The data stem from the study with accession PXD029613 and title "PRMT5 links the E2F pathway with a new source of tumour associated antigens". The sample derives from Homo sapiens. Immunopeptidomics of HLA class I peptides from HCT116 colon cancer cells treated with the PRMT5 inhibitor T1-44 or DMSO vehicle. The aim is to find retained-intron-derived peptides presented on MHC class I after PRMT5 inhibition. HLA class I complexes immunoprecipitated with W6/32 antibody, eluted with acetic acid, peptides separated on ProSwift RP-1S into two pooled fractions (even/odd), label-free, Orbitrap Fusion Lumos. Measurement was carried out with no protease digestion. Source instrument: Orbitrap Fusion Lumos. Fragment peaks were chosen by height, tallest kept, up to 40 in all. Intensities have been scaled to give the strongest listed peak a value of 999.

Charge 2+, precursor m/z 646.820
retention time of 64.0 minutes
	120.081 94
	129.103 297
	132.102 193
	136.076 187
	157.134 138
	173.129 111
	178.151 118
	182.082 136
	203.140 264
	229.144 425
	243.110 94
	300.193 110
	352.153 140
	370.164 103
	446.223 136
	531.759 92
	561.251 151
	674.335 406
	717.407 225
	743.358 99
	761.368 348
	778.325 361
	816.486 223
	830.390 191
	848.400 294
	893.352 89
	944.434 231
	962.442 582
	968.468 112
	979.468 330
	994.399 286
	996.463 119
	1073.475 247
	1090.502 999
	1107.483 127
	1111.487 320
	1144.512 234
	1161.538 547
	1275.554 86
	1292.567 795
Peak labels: y1 (132.102), y2 (203.140), b3 (446.223), b4 (561.251), b5 (674.335), b6 (761.368), b7 (848.400), b8 (962.442), b9 (1090.502), b10 (1161.538), b6-H2O (743.358), b7-H2O (830.390), b8-H2O (944.434), b9-NH3 (1073.475), b10-NH3 (1144.512), internal NQ (243.110)
Candidate: KMWDLSSNQAI
Probability correct: 0.99
Next best: none close
Modifications: none; Monoisotopic mass: 1291.6231 Da; Explained intensity: 50%; Backbone bonds with an ion: 8 of 10; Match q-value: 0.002; Protein: mRNA export factor RAE1 (RAE1, P78406); Residues: 111-121; Protein's organism: Homo sapiens; Neutral mass: 1291.625 Da; Residues whose order the peaks leave open: K1-W3